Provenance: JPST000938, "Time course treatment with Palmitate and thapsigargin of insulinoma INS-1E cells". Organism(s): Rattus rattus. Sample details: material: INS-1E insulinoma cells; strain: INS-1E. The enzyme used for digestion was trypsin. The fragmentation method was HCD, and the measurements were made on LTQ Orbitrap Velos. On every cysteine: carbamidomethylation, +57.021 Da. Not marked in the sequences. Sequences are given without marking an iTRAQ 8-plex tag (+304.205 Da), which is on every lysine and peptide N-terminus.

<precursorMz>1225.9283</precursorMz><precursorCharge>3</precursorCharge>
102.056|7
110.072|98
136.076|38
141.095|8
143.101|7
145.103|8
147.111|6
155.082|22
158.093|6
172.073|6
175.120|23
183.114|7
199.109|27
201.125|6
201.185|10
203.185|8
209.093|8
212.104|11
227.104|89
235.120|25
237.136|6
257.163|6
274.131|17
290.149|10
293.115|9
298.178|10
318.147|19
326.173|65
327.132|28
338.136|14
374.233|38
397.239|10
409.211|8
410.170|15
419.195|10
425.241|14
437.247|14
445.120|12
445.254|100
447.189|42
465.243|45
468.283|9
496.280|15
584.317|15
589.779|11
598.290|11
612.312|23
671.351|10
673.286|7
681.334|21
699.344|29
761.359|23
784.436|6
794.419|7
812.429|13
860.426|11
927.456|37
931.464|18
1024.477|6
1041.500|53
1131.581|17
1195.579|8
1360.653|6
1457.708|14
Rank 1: CFSIDNPGYEPEVVAVHPGGDTVAVGGSDGNVR 90%
Modifications: only the fixed ones
Chemical formula: C151[13C]7H243N44[15N]O54S
Monoisotopic mass: 3674.7578 Da
Precursor error: +1.4 ppm
Intensity explained: 83%
Bond coverage: 15 of 32
Protein: WD repeat-containing protein 1 (Wdr1, Q5RKI0)
Residues whose order the peaks leave open: P7-G8, Y9-H17, G19-D21, T22-V23, G26-D29, G30-V32
Explained peaks:
* 175.120 = y1
* 445.254 = y4
* 761.359 = y8
* 860.426 = y9
* 931.464 = y10
* 1131.581 = y12
* 1360.653 = y15
* 1457.708 = y16
* 465.243 = b1
* 612.312 = b2
* 699.344 = b3
* 812.429 = b4
* 927.456 = b5
* 1041.500 = b6
* 1195.579 = b8
* 158.093 = y1-NH3
* 257.163 = y2-NH3
* 681.334 = b3-H2O
* 794.419 = b4-H2O
* 1024.477 = b6-NH3
* 437.247 = a1
* 584.317 = a2
* 671.351 = a3
* 784.436 = a4
* 155.082 = PG internal
* 172.073 = GN internal
* 183.114 = SI-H2O internal
* 199.109 = EP-CO internal
* 201.125 = SI internal
* 209.093 = EP-H2O internal
* 212.104 = NP internal
* 227.104 = EP internal
* 235.120 = HP internal
* 237.136 = VH internal
* 293.115 = YE internal
* 318.147 = PGY internal
* 326.173 = PEV internal
* 327.132 = DNP internal
* 425.241 = PEVV internal
* 447.189 = PGYE internal
* 496.280 = PEVVA internal
* 673.286 = PGYEPE internal
* 102.056 = immonium E
* 110.072 = immonium H
* 136.076 = immonium Y